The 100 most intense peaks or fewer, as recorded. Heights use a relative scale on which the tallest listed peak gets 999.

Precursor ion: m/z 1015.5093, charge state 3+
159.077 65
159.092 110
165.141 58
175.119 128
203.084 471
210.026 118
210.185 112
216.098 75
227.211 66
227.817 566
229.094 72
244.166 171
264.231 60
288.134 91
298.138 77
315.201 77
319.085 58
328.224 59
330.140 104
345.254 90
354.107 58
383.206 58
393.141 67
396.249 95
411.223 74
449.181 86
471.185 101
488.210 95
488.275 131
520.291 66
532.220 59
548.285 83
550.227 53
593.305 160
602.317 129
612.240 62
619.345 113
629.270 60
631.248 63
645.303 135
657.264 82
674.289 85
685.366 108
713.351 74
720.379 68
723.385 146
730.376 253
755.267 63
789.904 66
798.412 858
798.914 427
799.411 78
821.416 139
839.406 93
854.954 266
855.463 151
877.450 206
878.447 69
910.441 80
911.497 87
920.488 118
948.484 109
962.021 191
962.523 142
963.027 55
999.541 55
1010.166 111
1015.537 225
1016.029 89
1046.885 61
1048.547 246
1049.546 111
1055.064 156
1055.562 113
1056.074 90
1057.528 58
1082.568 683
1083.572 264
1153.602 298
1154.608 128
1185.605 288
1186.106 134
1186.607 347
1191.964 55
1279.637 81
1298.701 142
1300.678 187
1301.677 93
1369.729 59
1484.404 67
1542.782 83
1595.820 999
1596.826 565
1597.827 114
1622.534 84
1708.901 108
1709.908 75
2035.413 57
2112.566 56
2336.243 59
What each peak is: y1 +R at 175.119 | y7 at 821.416 | y8 +V at 920.488 | y9 +Q at 1048.547 | y10 +H at 1185.605 | y10++ at 593.305 | y11 +L at 1298.701 | y12 +A at 1369.729 | y12++ at 685.366 | y14 +PE at 1595.820 | y14++ at 798.412 | y15 +L at 1708.901 | y15++ at 854.954 | y16++ +L at 911.497 | y17++ +T at 962.021 | y18++ +W at 1055.064 | b2 +SA at 159.077 | b5 +TNN at 488.210 | b6 +W at 674.289 | y14-NH3++ at 789.904 | b5-NH3 at 471.185 | b6-NH3 at 657.264 | int(PEA) at 298.138 | int(TLL) at 328.224 | int(TNN) at 330.140 | int(LPEA) at 411.223 | int(WDF) at 449.181 | int(FWTL) at 548.285 | int(DFWT) at 550.227 | Imm-W at 159.092 | y14++ isotope at 798.914 | y14++ 2nd isotope at 799.411 | y15++ isotope at 855.463 | y17++ isotope at 962.523 | y17++ 2nd isotope at 963.027 | y9 isotope at 1049.546 | y18++ isotope at 1055.562 | y10 isotope at 1186.607 | y14 isotope at 1596.826 | y14 2nd isotope at 1597.827 | y15 isotope at 1709.908
Hits: {"SATNNWDFWTLLPEALHQVTIVMSDR": 0.99}
Mods: none
Formula: C137H206N36O41S
Matched intensity: 50%
Backbone bonds with an ion: 15 of 25
Precursor neutral mass: 3043.506 Da

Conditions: Protease for the digest: trypsin. The instrument was Orbitrap Exploris 240.